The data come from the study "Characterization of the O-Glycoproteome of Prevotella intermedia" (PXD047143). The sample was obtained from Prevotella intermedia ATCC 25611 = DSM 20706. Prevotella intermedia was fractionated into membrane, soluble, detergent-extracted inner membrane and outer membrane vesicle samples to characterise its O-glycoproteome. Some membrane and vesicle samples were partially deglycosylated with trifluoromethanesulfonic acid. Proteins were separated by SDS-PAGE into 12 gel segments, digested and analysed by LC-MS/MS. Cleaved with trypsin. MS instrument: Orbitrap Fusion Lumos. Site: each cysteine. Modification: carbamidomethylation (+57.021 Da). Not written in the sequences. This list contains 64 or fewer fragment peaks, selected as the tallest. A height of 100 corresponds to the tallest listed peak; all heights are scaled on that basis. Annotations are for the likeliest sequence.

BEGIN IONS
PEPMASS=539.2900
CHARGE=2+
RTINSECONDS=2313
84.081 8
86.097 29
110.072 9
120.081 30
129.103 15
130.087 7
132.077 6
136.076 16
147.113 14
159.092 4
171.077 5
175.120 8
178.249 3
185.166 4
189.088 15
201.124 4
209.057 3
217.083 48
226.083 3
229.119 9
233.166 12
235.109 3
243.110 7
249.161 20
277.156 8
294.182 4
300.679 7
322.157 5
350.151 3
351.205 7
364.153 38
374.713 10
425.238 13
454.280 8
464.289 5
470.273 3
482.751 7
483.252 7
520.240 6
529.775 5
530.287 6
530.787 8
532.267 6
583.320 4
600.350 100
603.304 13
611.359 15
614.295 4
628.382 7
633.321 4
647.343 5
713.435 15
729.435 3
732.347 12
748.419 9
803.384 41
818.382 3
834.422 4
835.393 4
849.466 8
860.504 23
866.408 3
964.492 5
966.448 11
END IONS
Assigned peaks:
147.11 → y1 +K
294.18 → y2 +F
351.21 → y3 +G
464.29 → y4 +L
611.36 → y5 +F
748.42 → y6 +H
374.71 → y6²⁺
849.47 → y7 +T
425.24 → y7²⁺
964.49 → y8 +D
482.75 → y8²⁺
229.12 → b2 +LD
614.30 → b5 +THF
129.10 → y1-H2O
130.09 → y1-NH3
277.16 → y2-NH3
201.12 → a2
530.29 → prec-H2O²⁺
84.08 → Imm-K-NH3
86.10 → Imm-L/I
110.07 → Imm-H
120.08 → Imm-F
483.25 → y8²⁺ 13C
530.79 → prec-H2O²⁺ 13C
ID: LDTHFLGFK
Confidence: almost certain
Close rivals: n/a
Mods: none | Formula: C52H76N12O13 | Monoisotopic mass: 1076.5655 Da | Explained intensity: 33% | Cleavages seen: 8 of 8 | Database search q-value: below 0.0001 | Source protein: UDP-N-acetylglucosamine 1-carboxyvinyltransferase (murA, A0A2G9IGI1) | Location: 128-136
Looks chimeric with: LYAEAGWNR [z=2] - y1 175.12, y4 532.27, y5 603.30, y6 732.35, y7 803.38, y8 966.45